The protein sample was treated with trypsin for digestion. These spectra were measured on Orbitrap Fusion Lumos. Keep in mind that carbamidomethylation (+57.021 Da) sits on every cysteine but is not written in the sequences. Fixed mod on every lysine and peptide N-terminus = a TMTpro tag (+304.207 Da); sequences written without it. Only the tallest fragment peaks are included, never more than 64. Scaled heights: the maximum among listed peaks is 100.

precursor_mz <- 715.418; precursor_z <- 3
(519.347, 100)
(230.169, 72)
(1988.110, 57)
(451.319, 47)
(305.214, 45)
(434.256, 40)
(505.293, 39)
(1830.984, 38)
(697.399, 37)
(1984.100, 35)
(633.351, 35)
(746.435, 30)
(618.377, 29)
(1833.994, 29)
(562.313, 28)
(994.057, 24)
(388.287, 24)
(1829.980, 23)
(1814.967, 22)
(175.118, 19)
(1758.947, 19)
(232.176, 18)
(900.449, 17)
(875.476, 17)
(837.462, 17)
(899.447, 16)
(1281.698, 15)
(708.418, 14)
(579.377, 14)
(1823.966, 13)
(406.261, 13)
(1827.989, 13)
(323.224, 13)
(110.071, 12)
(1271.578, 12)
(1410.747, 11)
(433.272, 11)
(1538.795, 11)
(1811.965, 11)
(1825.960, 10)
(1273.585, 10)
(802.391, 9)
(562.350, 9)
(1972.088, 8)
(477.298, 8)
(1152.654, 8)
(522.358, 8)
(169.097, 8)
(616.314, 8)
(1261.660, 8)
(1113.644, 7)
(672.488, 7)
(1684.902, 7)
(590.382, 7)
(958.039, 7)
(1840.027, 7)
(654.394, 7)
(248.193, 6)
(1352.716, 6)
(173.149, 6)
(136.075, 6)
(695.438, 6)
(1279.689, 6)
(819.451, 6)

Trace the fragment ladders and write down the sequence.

Precursor (3+) at m/z 715.418: neutral mass 2143.232 Da.

Series: y; read from: C-terminus; start: water plus a proton (19.018):
y1 451.319: +432.301 = K(+304.21)
y2 579.377: +128.058 = Q
y3 708.418: +129.041 = E
y4 837.462: +129.044 = E
From the last y ion to the intact peptide (MH+): 1306.78 = residues left unassigned

The b ladder begins at 1.007 (a proton) and is read from the N-terminus:
b1 434.256: +433.249 = E with the terminal +304.21
b2 505.293: +71.037 = A
b3 618.377: +113.084 = L/I
b4 746.435: +128.058 = Q
b5 875.476: +129.041 = E

Between the cleavages of b 875.476 and y 837.462, by the precursor mass: 432.31 = K(+304.21)

The peptide comes out as EALQEKEEQK, calculated mass 2143.231 Da. These steps cannot tell L from I.

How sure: firm
Matched peaks: 451.319 is y1, 305.214 is cleaved tag, 434.256 is b1, 505.293 is b2, 746.435 is b4, 618.377 is b3, 875.476 is b5, 837.462 is y4, 708.418 is y3, 579.377 is y2, 406.261 is a1, 562.350 is y2-NH3, 477.298 is a2, 590.382 is a3, 654.394 is b6²⁺, 819.451 is y4-H2O
Further peaks fit a co-eluting peptide: QEAPAAGGEEPWGQQQR, charge 3, m/z 715.02; its peaks: 175.118 is y1, 562.313 is b2, 616.314 is y5, 633.351 is b3, 802.391 is y6, 899.447 is y7, 1271.578 is y11